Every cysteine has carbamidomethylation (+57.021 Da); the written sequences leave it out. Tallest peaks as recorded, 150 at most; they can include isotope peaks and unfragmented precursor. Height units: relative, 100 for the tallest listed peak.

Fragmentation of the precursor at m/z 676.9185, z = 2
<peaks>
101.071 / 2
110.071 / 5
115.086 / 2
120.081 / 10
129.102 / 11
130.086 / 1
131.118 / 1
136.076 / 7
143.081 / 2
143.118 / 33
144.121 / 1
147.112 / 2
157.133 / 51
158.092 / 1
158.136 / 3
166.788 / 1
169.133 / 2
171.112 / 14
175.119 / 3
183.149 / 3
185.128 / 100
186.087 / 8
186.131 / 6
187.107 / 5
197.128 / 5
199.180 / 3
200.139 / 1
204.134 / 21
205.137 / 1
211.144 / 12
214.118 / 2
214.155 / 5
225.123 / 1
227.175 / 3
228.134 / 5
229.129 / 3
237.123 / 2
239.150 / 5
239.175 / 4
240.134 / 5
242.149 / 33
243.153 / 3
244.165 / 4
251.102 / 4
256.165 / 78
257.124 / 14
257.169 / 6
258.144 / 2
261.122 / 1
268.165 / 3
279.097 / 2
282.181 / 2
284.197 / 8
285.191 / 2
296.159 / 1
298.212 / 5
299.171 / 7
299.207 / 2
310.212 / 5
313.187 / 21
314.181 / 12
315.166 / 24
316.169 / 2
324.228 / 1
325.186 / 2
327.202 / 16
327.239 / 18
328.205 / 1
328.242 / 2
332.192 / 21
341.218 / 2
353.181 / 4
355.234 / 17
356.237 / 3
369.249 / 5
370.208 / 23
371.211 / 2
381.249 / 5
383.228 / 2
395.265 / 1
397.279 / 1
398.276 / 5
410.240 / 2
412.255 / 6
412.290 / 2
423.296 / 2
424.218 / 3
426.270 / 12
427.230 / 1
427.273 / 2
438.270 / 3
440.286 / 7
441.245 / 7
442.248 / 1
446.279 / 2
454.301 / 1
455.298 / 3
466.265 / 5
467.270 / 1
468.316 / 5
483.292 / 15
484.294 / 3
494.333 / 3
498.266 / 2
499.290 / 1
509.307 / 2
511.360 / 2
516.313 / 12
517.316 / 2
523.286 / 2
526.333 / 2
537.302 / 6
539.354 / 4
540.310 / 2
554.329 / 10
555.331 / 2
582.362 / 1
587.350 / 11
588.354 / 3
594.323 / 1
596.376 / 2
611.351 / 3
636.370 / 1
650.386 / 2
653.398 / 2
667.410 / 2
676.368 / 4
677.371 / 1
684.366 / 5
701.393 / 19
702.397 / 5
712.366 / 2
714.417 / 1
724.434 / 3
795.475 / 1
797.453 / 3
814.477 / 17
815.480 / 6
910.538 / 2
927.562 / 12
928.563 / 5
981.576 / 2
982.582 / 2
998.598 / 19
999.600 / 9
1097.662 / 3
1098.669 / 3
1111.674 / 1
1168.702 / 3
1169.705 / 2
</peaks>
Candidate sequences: {"LAAVALINAAIQKG": "99%"}
Modified residues: none
Chemical formula: C61H109N17O17
Theoretical neutral mass: 1351.8187 Da
Share of listed intensity explained: 73%
Protein: Ras GTPase-activating-like protein IQGAP1 (IQGAP1, P46940)
Protein positions: 389-402
Protein's organism: Homo sapiens
Observed mass: 1351.822 Da
Residues the ladder does not order: L1-A2, A10-I11, K13-G14
Assigned peaks:
185.128 → b2+
256.165 → b3+
157.133 → a2+
242.149 → internal IQ
143.118 → internal AV-CO
315.166 → y3-NH3+
370.208 → internal INAA
332.192 → y3+
313.187 → internal AIQ
204.134 → y2+
701.393 → y7+
998.598 → y10+
327.239 → a4+
814.477 → y8+
355.234 → b4+
257.124 → internal NAA
171.112 → internal AV
426.270 → b5+
927.562 → y9+
314.181 → y3-H2O+
516.313 → y5+
587.350 → y6+
999.600 → y10+ iso1
186.087 → internal NA
284.197 → internal VAL
299.171 → internal INA
412.255 → internal ALIN
186.131 → b2+ iso1
257.169 → b3+ iso1
815.480 → y8+ iso1
398.276 → a5+
187.107 → y2-NH3+
928.563 → y9+ iso1
214.155 → internal IQ-CO
702.397 → y7+ iso1
684.366 → y7-NH3+
298.212 → internal ALI
228.134 → internal IN
539.354 → b6+
243.153 → internal IQ iso1
158.136 → a2+ iso1
1097.662 → y11+
227.175 → internal LI
356.237 → b4+ iso1
199.180 → internal LI-CO
588.354 → y6+ iso1
1098.669 → y11+ iso1
797.453 → y8-NH3+
1168.702 → y12+
143.081 → internal AA
371.211 → internal INAA iso1
341.218 → internal LIN
517.316 → y5+ iso1
101.071 → Imm-Q
981.576 → y10-NH3+
115.086 → internal AA-CO
910.538 → y9-NH3+
427.273 → b5+ iso1
511.360 → a6+
316.169 → y3-NH3+ iso1
328.242 → a4+ iso1
1169.705 → y12+ iso1
982.582 → y10-NH3+ iso1
144.121 → internal AV-CO iso1
397.279 → internal VALI
200.139 → internal IN-CO
158.092 → internal NA-CO
499.290 → y5-NH3+
205.137 → y2+ iso1

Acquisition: The sample was obtained from Homo sapiens. Sample details: clinical group: histologically normal; time: adult; material: CD8+ T cells; extract: SDS-PAGE gel protein fractionation; method: gel fractionation, LTQ Orbitrap Velos; fraction: 26. The experiment used HCD for fragmentation.